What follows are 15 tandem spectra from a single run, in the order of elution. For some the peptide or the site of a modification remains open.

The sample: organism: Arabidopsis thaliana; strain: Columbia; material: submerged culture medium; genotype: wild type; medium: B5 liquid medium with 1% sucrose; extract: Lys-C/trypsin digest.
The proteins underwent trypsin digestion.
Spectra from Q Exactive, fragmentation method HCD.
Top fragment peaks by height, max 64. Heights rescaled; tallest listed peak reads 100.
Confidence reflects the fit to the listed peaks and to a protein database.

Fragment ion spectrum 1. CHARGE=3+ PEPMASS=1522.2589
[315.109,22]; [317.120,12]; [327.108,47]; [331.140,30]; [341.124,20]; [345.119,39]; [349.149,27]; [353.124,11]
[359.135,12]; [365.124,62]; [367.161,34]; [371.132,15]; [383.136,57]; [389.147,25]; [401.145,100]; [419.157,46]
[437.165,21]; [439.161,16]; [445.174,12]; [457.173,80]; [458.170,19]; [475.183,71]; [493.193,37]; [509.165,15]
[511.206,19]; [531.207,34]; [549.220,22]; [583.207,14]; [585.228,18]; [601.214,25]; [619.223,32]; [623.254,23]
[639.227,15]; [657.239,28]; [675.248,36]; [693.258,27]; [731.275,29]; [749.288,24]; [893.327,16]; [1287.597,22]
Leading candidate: no peptide assigned
Observed mass: 4563.755 Da

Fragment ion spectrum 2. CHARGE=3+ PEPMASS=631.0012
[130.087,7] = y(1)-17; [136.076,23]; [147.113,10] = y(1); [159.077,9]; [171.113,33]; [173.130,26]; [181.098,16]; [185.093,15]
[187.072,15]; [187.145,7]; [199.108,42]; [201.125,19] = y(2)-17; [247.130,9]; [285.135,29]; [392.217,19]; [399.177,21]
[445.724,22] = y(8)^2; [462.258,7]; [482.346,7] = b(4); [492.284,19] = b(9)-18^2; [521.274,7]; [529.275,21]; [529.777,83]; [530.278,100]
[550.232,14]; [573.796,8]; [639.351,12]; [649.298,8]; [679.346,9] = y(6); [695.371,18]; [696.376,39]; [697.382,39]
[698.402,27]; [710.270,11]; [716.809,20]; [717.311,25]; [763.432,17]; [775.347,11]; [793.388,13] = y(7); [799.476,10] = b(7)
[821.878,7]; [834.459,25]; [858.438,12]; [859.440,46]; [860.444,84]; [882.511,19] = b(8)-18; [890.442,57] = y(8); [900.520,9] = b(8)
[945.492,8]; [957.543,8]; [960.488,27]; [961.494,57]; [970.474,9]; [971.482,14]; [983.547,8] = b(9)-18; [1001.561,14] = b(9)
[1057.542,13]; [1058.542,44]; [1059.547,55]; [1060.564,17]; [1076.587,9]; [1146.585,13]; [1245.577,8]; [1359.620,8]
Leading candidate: IRVLSETTTPNEFNAAK
Match confidence: high
Not ruled out: nothing close
Mods: none
Molecular formula: C82H135N23O28
Observed mass: 1889.982 Da

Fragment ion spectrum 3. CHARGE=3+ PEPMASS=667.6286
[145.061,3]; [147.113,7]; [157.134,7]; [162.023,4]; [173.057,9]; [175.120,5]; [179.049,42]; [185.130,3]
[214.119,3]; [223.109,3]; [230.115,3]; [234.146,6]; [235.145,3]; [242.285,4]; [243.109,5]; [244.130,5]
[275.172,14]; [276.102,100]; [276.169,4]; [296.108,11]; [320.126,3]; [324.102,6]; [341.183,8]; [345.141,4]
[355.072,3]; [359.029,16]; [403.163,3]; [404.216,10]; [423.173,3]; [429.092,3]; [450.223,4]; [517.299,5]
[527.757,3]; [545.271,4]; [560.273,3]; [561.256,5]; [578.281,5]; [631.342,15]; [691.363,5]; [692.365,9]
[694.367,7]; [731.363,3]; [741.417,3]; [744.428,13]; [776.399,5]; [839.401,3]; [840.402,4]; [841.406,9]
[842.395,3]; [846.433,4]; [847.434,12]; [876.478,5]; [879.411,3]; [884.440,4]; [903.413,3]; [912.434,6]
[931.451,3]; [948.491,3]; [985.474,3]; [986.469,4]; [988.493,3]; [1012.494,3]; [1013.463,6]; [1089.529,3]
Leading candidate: not identified
Observed mass: 1999.864 Da

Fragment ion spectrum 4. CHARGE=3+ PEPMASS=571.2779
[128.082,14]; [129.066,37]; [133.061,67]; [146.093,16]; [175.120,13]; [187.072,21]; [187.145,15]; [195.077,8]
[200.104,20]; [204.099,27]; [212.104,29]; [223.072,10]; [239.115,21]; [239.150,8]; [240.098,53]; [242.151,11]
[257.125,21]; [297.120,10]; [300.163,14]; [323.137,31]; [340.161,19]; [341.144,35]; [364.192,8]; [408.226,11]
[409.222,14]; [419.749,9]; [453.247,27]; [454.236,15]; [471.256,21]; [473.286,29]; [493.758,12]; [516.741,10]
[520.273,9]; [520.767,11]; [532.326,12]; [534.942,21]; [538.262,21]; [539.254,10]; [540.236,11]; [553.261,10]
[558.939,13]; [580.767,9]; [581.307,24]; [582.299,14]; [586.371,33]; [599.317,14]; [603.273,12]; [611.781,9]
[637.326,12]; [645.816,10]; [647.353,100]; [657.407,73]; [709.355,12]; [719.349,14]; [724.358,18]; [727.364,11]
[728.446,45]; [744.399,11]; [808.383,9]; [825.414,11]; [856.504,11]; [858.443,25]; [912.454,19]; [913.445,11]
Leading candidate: no peptide assigned
Observed mass: 1710.812 Da
Several fragments fit a peptide of similar m/z: VRLYDPNQAALNALR (3+), giving 175.120 y(1), 473.286 y(4), 532.326 b(4), 586.371 y(5), 647.353 b(5), 657.407 y(6), 728.446 y(7), 744.399 b(6), 856.504 y(8), 858.443 b(7)

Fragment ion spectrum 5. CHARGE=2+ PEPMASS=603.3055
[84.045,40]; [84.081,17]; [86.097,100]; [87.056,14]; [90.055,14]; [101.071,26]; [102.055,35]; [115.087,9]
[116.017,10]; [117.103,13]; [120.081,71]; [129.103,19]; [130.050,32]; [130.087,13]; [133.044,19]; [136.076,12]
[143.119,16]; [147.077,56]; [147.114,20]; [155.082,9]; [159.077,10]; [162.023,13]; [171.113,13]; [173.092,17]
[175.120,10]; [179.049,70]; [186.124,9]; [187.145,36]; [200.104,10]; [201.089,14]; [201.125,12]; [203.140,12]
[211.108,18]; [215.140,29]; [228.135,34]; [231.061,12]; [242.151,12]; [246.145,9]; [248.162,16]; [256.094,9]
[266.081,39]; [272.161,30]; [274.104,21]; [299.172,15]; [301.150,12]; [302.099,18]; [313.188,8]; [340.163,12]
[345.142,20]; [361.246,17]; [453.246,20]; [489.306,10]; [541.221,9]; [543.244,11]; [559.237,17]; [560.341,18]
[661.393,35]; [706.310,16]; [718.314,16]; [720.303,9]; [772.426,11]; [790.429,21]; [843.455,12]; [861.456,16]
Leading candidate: unidentified
Observed mass: 1204.596 Da

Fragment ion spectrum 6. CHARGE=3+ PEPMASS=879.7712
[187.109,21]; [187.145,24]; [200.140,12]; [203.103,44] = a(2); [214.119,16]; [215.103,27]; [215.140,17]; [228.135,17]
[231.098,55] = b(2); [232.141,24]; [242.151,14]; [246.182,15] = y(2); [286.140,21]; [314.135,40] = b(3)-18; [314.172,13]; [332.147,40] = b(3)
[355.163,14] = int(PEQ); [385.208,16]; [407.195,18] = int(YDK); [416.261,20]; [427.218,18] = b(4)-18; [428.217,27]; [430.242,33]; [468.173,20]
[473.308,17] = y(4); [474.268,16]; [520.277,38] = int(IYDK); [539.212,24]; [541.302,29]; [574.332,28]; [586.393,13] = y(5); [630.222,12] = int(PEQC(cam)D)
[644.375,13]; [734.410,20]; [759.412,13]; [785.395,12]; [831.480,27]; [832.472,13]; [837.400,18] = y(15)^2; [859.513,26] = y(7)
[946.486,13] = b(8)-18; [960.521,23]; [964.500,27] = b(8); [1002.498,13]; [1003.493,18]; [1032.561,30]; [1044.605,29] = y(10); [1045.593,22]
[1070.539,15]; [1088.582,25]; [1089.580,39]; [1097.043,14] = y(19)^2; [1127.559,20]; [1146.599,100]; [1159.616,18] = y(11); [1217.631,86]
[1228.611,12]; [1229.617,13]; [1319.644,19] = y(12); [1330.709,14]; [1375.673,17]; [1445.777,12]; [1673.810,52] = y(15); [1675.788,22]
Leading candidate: TETIYDKIPEQC(cam)DGGAC(cam)LLQVVK
Match confidence: very high
Not ruled out: nothing close
Mods: carbamidomethylation on C12 and carbamidomethylation on C17
Molecular formula: C113H185N29O39S2
Observed mass: 2636.292 Da
Probable co-eluting peptide: DVVNLAGGPQYAVELGR (2+), giving 215.103 b(2), 232.141 y(2), 314.172 b(3), 428.217 b(4), 474.268 y(4), 541.302 b(5), 644.375 y(6), 1146.599 y(11), 1217.631 y(12), 1330.709 y(13)

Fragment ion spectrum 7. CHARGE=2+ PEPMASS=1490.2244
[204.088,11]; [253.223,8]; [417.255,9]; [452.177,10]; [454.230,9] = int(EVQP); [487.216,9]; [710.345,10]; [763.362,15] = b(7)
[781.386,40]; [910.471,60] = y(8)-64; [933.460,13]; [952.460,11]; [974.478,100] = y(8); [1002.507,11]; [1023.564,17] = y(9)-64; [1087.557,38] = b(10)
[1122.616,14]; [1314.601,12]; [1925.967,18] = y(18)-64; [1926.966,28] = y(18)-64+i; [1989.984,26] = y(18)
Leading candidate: YISVGNEVQPSDQAASFVLPAM(ox)QNIER
Match confidence: low
Not ruled out: nothing close
Observed mass: 2978.434 Da

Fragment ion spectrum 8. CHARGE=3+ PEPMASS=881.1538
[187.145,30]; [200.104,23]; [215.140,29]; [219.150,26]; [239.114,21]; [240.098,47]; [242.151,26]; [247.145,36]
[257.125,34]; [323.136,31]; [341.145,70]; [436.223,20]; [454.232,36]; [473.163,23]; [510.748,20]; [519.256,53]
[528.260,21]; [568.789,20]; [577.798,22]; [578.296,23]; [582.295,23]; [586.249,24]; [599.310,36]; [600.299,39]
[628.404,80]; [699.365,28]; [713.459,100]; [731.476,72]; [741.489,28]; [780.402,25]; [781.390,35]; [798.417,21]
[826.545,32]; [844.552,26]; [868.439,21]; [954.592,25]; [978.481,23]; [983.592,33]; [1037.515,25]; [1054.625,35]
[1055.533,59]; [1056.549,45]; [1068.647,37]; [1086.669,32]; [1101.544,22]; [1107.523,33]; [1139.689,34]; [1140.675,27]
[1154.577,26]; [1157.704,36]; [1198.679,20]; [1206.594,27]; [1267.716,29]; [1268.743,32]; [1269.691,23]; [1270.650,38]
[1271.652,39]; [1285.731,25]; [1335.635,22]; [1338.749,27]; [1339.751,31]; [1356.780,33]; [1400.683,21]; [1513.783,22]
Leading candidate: unknown
Observed mass: 2640.440 Da

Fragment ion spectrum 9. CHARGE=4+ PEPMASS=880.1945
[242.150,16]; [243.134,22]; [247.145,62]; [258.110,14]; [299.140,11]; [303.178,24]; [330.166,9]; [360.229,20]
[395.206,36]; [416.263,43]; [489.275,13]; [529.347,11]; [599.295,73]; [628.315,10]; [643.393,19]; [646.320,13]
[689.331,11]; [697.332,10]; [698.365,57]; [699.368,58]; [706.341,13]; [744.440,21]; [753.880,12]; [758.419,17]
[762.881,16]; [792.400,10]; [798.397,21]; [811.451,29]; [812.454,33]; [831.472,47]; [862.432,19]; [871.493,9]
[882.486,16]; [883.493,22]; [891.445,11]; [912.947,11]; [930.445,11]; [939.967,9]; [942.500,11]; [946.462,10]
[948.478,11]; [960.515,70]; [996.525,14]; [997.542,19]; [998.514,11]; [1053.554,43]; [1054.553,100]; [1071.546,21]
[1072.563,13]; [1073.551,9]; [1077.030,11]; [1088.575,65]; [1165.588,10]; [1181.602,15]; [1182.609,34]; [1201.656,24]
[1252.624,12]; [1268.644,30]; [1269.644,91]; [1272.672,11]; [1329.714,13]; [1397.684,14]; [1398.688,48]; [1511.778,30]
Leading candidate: unidentified
Observed mass: 3516.749 Da
Several fragments fit a peptide of similar m/z: FVLESQGNAIVGFYGR (2+), giving 247.145 b(2), 360.229 b(3), 395.206 y(3), 599.295 y(5), 698.365 y(6), 811.451 y(7), 882.486 y(8), 946.462 b(9), 996.525 y(9), 1053.554 y(10), 1181.602 y(11), 1268.644 y(12), 1397.684 y(13)

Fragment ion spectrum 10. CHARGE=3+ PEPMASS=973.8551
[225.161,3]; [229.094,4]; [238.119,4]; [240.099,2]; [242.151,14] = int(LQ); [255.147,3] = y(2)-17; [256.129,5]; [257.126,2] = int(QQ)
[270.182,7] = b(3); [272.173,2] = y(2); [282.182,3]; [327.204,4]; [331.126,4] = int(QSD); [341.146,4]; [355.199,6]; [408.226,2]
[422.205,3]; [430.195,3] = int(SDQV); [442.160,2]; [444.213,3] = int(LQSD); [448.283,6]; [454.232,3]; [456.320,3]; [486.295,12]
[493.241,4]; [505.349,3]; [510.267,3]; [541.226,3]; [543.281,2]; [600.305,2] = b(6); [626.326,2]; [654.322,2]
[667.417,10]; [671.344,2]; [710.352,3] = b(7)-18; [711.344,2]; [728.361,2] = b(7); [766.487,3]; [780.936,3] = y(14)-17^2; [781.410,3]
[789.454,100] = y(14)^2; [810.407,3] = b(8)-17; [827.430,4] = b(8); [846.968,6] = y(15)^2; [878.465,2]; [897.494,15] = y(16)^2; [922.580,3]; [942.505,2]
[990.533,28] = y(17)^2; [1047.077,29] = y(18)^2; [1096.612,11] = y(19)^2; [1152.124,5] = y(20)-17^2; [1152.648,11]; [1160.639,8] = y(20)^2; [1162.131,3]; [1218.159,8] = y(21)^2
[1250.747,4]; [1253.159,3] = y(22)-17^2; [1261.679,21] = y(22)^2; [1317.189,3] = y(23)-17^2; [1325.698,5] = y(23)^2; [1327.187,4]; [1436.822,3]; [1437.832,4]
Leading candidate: GVLQSDQVLWTDPATRPIVQQLMAPR
Match confidence: very high
Not ruled out: nothing close
Mods: none
Molecular formula: C129H211N37O38S
Observed mass: 2918.543 Da

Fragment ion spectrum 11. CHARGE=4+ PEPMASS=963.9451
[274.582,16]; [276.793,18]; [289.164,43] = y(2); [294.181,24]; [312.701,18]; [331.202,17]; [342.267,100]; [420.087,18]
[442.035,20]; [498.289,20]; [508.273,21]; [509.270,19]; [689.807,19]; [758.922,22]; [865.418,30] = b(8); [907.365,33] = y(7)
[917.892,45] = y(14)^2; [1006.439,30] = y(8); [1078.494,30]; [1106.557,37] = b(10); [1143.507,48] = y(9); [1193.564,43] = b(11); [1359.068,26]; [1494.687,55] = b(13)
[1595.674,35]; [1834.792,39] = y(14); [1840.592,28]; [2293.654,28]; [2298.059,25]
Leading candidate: SLTDPDHVLQSWDPTLVNPC(cam)TWFHVTC(cam)NQDNR
Match confidence: high
Not ruled out: nothing close
Mods: carbamidomethylation on C20 and carbamidomethylation on C27
Molecular formula: C167H246N48O54S2
Observed mass: 3851.751 Da

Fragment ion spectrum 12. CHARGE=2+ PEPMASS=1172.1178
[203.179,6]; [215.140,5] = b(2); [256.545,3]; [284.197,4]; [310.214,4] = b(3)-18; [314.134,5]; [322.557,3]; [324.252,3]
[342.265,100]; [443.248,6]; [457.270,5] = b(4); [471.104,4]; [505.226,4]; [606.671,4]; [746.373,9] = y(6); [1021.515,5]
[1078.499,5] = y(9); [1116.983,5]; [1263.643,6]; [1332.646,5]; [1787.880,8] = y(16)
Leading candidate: ITLEVPTDLVALSNMPIMEEK
Match confidence: high
Not ruled out: nothing close
Mods: none
Molecular formula: C103H175N23O34S2
Observed mass: 2342.221 Da

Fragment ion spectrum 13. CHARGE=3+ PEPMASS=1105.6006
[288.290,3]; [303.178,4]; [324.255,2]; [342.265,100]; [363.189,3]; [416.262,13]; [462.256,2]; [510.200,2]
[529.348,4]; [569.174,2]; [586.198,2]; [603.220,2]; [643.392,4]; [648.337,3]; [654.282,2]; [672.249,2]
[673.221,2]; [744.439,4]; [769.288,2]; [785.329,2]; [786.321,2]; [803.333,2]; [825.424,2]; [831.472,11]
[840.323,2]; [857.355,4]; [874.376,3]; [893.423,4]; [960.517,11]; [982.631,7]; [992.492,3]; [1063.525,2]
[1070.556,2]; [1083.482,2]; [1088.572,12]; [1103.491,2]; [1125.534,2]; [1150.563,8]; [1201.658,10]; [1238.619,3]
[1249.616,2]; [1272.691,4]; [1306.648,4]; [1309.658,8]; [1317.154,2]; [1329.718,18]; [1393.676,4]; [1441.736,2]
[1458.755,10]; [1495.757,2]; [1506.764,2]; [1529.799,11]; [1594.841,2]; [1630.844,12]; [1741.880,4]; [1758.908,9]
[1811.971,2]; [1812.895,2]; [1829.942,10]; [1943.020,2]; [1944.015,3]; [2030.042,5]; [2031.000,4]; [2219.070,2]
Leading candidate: unassigned
Observed mass: 3313.780 Da
Several fragments fit a peptide of similar m/z: LIHSGGPYGENLAWGSGDLSGVSAVNMWVSEK (3+), giving 363.189 y(3), 462.256 y(4), 648.337 y(5), 825.424 b(8), 893.423 y(7), 992.492 y(8), 1063.525 y(9), 1125.534 b(11), 1150.563 y(10), 1238.619 b(12), 1249.616 y(11), 1306.648 y(12), 1309.658 b(13), 1393.676 y(13), 1506.764 y(14)

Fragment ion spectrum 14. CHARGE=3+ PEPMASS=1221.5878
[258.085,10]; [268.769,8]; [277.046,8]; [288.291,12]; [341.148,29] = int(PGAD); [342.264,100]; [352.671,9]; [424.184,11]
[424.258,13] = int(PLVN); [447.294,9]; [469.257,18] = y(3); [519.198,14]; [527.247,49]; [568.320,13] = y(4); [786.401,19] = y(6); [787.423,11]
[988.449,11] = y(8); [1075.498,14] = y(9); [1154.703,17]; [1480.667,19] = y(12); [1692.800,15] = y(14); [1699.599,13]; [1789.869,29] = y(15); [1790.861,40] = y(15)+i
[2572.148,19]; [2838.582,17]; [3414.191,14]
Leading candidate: GLIQSDQELFSTPGADTIPLVNQYSSDMSVFFR
Match confidence: high
Not ruled out: nothing close
Mods: none
Molecular formula: C163H248N40O54S
From protein: Peroxidase 22 (PER22, P24102)
Observed mass: 3661.742 Da

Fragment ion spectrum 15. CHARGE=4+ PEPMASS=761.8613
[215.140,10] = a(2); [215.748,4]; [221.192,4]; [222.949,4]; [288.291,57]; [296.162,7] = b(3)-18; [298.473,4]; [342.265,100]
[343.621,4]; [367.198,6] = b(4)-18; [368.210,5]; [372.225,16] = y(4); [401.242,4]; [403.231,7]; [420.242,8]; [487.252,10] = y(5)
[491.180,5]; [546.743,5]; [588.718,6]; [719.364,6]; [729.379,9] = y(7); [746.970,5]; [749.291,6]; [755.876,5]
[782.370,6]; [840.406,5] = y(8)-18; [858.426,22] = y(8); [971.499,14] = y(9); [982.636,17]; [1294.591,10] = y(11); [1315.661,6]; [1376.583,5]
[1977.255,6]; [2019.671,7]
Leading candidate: EIAAFFAHVAQETGFMC(cam)YIEEIDGPAK
Match confidence: low
Not ruled out: nothing close
Observed mass: 3043.416 Da